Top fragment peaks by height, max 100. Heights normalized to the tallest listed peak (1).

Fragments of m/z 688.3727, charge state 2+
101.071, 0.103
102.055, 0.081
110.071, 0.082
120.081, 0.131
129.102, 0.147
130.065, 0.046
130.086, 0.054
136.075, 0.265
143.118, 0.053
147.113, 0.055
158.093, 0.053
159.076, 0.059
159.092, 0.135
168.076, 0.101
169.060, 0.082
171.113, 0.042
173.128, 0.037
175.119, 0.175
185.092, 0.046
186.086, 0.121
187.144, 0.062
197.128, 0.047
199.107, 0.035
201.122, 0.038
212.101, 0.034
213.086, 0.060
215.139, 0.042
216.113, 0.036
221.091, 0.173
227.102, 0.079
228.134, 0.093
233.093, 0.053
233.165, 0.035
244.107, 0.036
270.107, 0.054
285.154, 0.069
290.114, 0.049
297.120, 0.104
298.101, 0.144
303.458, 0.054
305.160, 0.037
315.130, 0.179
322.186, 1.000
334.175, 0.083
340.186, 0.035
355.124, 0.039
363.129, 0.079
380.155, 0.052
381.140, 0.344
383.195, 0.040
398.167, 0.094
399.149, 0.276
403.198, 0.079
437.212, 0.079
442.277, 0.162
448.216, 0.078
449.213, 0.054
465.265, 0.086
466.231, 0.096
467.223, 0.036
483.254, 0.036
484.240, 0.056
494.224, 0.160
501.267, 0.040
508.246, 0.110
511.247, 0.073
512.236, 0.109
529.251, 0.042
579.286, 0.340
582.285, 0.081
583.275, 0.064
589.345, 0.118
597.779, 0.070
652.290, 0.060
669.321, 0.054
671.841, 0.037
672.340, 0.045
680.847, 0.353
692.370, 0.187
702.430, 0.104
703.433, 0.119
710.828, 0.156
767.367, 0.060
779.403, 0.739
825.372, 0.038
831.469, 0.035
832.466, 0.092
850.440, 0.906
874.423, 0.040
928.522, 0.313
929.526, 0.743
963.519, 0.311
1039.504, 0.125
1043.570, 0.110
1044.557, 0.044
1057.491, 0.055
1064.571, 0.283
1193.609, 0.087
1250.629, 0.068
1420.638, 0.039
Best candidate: YGLNPELFPVAR
Confidence: 0.90
Molecular formula: C65H98N16O17
Error: +0.9 ppm
Backbone bonds with an ion: 8 of 11
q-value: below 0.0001
Taxon: Bacillus atrophaeus
Ion assignments: 175.119 (y1) | 442.277 (y4) | 589.345 (y5) | 702.430 (y6) | 831.469 (y7) | 928.522 (y8) | 221.091 (b2) | 334.175 (b3) | 448.216 (b4) | 158.093 (y1-NH3) | 102.055 (imm(E)) | 120.081 (imm(F)) | 136.075 (imm(Y))

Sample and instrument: Sample: Bacillus atrophaeus ATCC 9372. The digest was prepared with trypsin. Note that the instrument was Q Exactive HF.